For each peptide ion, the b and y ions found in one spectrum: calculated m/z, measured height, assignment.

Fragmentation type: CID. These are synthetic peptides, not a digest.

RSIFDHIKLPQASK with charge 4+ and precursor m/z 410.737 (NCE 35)
147.113 70 y1
217.124 30 y4^2+
234.145 60 y2
244.140 30 b2
252.650 30 b4^2+
265.650 380 y5^2+
295.524 20 y8^3+
305.182 240 y3
310.164 10 b5^2+
322.192 50 y6^2+
333.191 30 b8^3+
341.210 999 y9^3+
357.224 290 b3
370.885 170 b9^3+
378.693 390 b6^2+
379.552 190 y10^3+
386.240 250 y7^2+
403.236 120 b10^3+
428.575 70 y11^3+
433.241 110 y4
435.235 150 b7^2+
442.782 340 y8^2+
445.923 170 b11^3+
466.270 20 y12^3+
469.602 230 b12^3+
495.280 140 y13^3+
498.612 519 b13^3+
499.283 440 b8^2+
511.311 310 y9^2+
530.293 380 y5
555.825 180 b9^2+
568.825 140 y10^2+
604.351 30 b10^2+
619.320 559 b5
642.359 30 y11^2+
643.377 190 y6
668.380 40 b11^2+
703.899 40 b12^2+
742.417 30 y13^2+
756.379 100 b6
771.472 60 y7
869.463 50 b7
884.556 10 y8

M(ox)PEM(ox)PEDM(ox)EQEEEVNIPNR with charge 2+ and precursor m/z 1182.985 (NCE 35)
386.215 999 y3
499.299 208 y4
521.173 125 b4
613.342 375 y5
614.302 83 y10^2+
712.410 375 y6
752.341 42 y12^2+
841.453 166 y7
862.296 166 b7
922.902 208 y15^2+
970.495 208 y8
996.420 208 y16^2+
1060.941 125 y17^2+
1099.538 250 y9
1138.374 333 b9
1227.596 125 y10
1266.432 42 b10
1356.639 42 y11
1503.674 208 y12
1524.517 42 b12
1618.701 42 y13
1653.560 42 b13
1752.629 83 b14
1844.797 416 y15
1866.671 42 b15
1979.755 458 b16
1991.832 83 y16

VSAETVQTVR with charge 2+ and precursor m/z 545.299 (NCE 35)
175.119 190 y1
187.108 200 b2
258.145 50 b3
274.187 240 y2
352.208 30 y6^2+
375.235 559 y3
387.187 340 b4
416.730 40 y7^2+
452.248 490 y8^2+
488.235 230 b5
495.764 200 y9^2+
503.294 959 y4
587.304 300 b6
602.362 659 y5
703.410 999 y6
715.362 190 b7
816.410 100 b8
832.452 440 y7
903.489 759 y8
915.478 100 b9
990.521 160 y9

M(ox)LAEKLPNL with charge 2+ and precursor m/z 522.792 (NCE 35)
246.145 40 y2
261.127 490 b2
332.164 330 b3
343.198 629 y3
357.213 20 y6^2+
400.223 40 b7^2+
449.274 190 y8^2+
456.282 130 y4
457.244 390 b8^2+
461.206 140 b4
584.377 200 y5
589.301 80 b5
702.385 679 b6
713.419 599 y6
784.456 999 y7
799.438 50 b7
897.540 40 y8
913.481 70 b8

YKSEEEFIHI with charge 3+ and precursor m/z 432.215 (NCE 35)
132.102 35 y1
265.160 263 y4^2+
269.161 245 y2
292.166 158 b2
319.145 631 b5^2+
329.682 88 y5^2+
379.198 35 b3
382.245 561 y3
383.666 876 b6^2+
394.203 88 y6^2+
457.201 140 b7^2+
502.240 158 y8^2+
508.240 70 b4
529.313 999 y4
566.288 333 y9^2+
582.272 210 b9^2+
637.283 280 b5
658.356 315 y5
766.325 158 b6
787.398 35 y6

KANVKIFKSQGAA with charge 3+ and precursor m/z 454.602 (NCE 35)
161.092 40 y2
200.139 20 b2
218.114 30 y3
271.176 20 b5^2+
314.182 90 b3
327.719 200 b6^2+
346.172 20 y4
354.687 50 y7^2+
401.253 320 b7^2+
411.229 310 y8^2+
413.251 879 b4
433.204 200 y5
465.300 80 b8^2+
475.277 30 y9^2+
508.816 100 b9^2+
524.811 80 y10^2+
541.346 400 b5
561.299 370 y6
572.846 130 b10^2+
581.833 310 y11^2+
601.356 230 b11^2+
617.351 669 y12^2+
636.875 999 b12^2+
654.430 30 b6
708.367 549 y7
801.498 30 b7
821.452 190 y8
1144.684 20 b10

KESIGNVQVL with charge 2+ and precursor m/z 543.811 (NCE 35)
231.170 210 y2
258.145 30 b2
345.177 40 b3
359.229 110 y3
364.701 20 b7^2+
428.730 270 b8^2+
458.261 210 b4
478.264 999 b9^2+
515.282 30 b5
572.340 10 y5
629.325 200 b6
728.394 260 b7
742.446 60 y7
829.478 40 y8
856.452 609 b8
955.521 210 b9

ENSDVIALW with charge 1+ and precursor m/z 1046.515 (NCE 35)
502.302 30 y4
545.220 40 b5
658.304 140 b6
729.341 260 b7
842.425 999 b8